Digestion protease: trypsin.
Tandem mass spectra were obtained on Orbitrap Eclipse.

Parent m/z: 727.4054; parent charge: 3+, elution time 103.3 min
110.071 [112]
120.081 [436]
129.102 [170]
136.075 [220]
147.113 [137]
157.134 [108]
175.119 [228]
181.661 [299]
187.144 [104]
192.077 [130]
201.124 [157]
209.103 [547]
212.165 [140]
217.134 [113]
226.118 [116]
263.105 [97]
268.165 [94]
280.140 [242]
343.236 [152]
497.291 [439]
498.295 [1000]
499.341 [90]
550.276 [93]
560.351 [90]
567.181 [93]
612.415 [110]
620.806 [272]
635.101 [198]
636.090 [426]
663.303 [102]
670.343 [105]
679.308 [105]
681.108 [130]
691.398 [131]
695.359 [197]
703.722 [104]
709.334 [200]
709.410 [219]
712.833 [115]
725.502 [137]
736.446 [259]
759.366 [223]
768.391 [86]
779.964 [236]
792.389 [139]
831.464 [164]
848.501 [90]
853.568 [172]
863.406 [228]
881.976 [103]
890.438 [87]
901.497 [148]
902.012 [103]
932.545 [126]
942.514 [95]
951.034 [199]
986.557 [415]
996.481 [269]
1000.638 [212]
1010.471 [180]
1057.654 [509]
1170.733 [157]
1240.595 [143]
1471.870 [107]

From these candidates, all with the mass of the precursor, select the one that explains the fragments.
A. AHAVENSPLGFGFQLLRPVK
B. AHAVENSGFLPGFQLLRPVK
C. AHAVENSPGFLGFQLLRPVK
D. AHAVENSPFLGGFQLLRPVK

Select C (AHAVENSPGFLGFQLLRPVK).

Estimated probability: 0.99
Annotated peaks: b(2) = 209.10 | y(9) = 1057.65 | immonium F = 120.08 | y(18)^2 = 986.56 | y(13)^2 = 736.45 | b(3) = 280.14 | y(14)^2 = 779.96 | b(9) = 863.41 | y(8) = 1000.64 | b(7) = 709.33 | y(17)^2 = 951.03 | b(10) = 1010.47 | y(7) = 853.57 | y(1)-18 = 129.10 | y(10) = 1170.73 | y(3) = 343.24 | y(16)^2 = 901.50 | y(6) = 725.50 | y(1) = 147.11 | immonium H = 110.07 | y(5) = 612.42 | y(13) = 1471.87 | y(19)^3 = 703.72 | y(17)-17^2 = 942.51 | y(4) = 499.34